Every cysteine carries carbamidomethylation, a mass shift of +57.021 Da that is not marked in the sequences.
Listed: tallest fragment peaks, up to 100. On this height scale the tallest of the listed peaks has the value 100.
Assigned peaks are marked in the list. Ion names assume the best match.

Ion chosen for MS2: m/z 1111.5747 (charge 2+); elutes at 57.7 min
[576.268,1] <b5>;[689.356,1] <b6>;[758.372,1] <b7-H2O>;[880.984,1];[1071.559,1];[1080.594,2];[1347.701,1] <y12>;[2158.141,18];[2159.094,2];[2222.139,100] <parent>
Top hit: SIDM(ox)ILSVVSESIKEGQSQR (confidence 0.60)
Precursor neutral mass: 2221.135 Da

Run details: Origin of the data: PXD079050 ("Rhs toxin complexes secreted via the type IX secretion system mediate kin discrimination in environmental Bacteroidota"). This one is from Chryseobacterium nematophagum. Conditions of this sample: material: culture supernatant (secreted proteins); time: overnight culture; extract: TCA precipitation. The proteins were cleaved with trypsin. The data come from timsTOF HT.